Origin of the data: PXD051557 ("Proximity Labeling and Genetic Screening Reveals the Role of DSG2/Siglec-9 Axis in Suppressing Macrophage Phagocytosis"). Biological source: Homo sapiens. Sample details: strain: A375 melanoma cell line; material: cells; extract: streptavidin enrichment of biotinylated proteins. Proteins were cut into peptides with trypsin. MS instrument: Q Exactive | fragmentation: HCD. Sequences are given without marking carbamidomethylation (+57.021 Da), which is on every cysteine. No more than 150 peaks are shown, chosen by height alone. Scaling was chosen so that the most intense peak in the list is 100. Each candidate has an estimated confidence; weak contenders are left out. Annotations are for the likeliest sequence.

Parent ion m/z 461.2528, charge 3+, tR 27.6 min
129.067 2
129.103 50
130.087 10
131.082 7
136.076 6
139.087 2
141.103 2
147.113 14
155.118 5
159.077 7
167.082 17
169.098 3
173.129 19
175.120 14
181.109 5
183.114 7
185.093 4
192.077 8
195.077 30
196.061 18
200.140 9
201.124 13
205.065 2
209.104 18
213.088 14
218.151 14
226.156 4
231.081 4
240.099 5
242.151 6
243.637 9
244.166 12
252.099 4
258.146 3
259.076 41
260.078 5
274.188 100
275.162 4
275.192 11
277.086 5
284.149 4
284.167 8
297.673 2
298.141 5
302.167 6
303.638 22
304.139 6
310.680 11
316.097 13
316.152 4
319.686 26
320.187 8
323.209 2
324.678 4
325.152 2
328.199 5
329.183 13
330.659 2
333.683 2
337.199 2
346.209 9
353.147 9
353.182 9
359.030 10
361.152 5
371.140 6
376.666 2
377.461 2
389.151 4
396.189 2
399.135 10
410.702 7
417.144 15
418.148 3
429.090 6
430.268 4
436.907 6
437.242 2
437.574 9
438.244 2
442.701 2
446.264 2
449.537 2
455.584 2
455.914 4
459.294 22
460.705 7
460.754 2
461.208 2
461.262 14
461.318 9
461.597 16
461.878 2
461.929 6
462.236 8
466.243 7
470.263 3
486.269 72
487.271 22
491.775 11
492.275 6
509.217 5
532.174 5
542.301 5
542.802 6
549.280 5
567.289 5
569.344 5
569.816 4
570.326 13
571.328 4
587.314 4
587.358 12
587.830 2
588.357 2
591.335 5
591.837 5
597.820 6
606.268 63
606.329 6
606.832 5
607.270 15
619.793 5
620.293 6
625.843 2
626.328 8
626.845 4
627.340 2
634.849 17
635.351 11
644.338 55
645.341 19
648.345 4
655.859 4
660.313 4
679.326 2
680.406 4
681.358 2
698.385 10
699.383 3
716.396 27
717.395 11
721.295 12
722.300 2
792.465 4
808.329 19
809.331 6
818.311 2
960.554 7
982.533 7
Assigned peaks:
| m/z | ion |
|---|---|
| 147.113 | y1 |
| 218.151 | y2 |
| 346.209 | y3 |
| 459.294 | y4 |
| 587.358 | y5 |
| 716.396 | y6 |
| 655.859 | y11^2 |
| 437.574 | y11^3 |
| 209.104 | b2 |
| 337.199 | b3 |
| 466.243 | b4 |
| 567.289 | b5 |
| 284.149 | b5^2 |
| 333.683 | b6^2 |
| 129.103 | y1-H2O |
| 130.087 | y1-NH3 |
| 200.140 | y2-H2O |
| 201.124 | y2-NH3 |
| 328.199 | y3-H2O |
| 329.183 | y3-NH3 |
| 570.326 | y5-NH3 |
| 698.385 | y6-H2O |
| 549.280 | b5-H2O |
| 648.345 | b6-H2O |
| 324.678 | b6-H2O^2 |
| 181.109 | a2 |
| 438.244 | a4 |
| 571.328 | y5-NH3 iso1 |
| 588.357 | y5 iso1 |
| 699.383 | y6-H2O iso1 |
| 717.395 | y6 iso1 |
Best hit: AHKETVEQLQAK
P(correct): 0.99
Mods: none | Formula: C59H100N18O20 | Intensity explained: 21% | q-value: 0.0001 | Taxon: Homo sapiens | Observed mass: 1380.737 Da | Residues the ladder does not order: none